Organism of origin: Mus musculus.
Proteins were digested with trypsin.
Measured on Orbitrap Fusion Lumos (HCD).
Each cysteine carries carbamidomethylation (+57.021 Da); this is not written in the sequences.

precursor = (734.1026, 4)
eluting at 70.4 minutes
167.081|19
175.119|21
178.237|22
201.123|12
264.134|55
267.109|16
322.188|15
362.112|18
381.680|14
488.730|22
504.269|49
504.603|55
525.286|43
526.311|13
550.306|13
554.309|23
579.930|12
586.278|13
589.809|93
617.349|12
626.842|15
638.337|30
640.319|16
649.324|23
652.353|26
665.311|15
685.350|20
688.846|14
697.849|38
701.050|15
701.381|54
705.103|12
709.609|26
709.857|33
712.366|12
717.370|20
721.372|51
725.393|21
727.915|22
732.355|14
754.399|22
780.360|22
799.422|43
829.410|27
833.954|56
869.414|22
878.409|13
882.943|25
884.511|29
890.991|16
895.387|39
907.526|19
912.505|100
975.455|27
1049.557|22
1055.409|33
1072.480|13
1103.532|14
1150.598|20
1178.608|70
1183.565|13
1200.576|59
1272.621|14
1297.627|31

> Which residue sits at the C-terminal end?
Lysine, K.

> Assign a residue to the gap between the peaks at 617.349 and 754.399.
Observed 137.050, residue mass 137.059, matched to histidine (H).

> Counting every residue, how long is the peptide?
Number of residues: 27.

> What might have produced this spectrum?
RGPAGAAAFLHEPPS[+79.9663]PPPSFDHYLGHK
Estimated confidence: 0.99

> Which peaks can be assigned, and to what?
b10 (912.505); b12²⁺ (589.809); b12 (1178.608); y10 (1200.576); b15-H3PO4²⁺ (721.372); b11²⁺ (525.286); b9 (799.422); y12²⁺ (697.849); prec-H3PO4⁴⁺ iso1 (709.857); y11 (1297.627); b13²⁺ (638.337); a10 (884.511); y15-H3PO4²⁺ (829.410); b8 (652.353); prec-H3PO4⁴⁺ (709.609); y11²⁺ (649.324); b11 (1049.557); y7 (869.414); y6 (754.399); int(PPS[+79.9663]) (362.112); int(HE) (267.109); y11-H2O²⁺ (640.319); y13-H3PO4²⁺ (732.355); y12-H2O²⁺ (688.846); y9 (1103.532); y15²⁺ (878.409); y10-NH3 (1183.565); y5 (617.349)